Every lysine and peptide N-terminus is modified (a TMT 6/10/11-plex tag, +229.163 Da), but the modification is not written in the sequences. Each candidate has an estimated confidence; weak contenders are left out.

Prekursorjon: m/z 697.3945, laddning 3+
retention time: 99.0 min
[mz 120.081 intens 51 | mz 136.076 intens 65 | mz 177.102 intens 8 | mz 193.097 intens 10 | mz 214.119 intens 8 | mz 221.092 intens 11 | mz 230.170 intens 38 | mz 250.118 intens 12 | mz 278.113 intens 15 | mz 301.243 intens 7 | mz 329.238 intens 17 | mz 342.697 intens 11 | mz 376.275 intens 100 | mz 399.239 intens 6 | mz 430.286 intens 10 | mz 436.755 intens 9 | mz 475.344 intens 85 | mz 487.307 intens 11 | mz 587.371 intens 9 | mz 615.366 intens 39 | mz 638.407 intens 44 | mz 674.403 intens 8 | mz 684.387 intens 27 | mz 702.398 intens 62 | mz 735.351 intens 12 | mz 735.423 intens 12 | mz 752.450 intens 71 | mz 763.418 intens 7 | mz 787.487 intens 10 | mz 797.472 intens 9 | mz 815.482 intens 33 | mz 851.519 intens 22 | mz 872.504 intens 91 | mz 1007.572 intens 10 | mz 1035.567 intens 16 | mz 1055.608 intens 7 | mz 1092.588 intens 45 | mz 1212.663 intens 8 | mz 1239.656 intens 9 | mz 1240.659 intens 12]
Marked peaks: 376.28 [y1 +K], 475.34 [y2 +V], 638.41 [y3 +Y], 752.45 [y4 +N], 851.52 [y5 +V], 1055.61 [y7 +GF], 329.24 [b1 +V], 430.29 [b2 +T], 487.31 [b3 +G], 615.37 [b4 +Q], 702.40 [b5 +S], 815.48 [b6 +L], 872.50 [b7 +G], 1035.57 [b8 +Y], 1092.59 [b9 +G], 1239.66 [b10 +F], 735.42 [y4-NH3], 684.39 [b5-H2O], 797.47 [b6-H2O], 301.24 [a1], 587.37 [a4], 674.40 [a5], 787.49 [a6], 1007.57 [a8], 193.10 [int GY-CO], 214.12 [int VN], 221.09 [int GY], 250.12 [int NY-CO], 278.11 [int NY], 120.08 [imm. F], 136.08 [imm. Y], 230.17 [whole tag], 1240.66 [b10 M+1]
Candidate peptides:
1. VTGQSLGYGFVNYVK (99%)
PTMs: only the fixed ones | Elemental formula: C92[13C]8H154N20[15N]2O26 | Theoretical neutral mass: 2089.1614 Da | Error: +0.1 ppm | Bonds covered: 14 of 14 | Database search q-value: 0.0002 | Species: Drosophila melanogaster | Order not fixed by the main ion series: none

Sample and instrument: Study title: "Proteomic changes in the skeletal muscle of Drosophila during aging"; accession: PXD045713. Derived from Drosophila melanogaster. Thoraces (50 per sample) homogenised in 8 M urea, LysC/trypsin digestion, TMT 10-plex labelling, pooled, basic pH reverse-phase fractionation, acidic pH C18 nanoLC-MS/MS on Orbitrap Fusion, data-dependent HCD. The sample: run type: fraction series; strain: w1118; material: thorax (skeletal muscle), male; mixed conditions: age 1 week and 8 weeks; fraction: 9. Proteins were cut into peptides with trypsin. How were the spectra acquired? On Orbitrap Fusion, using HCD.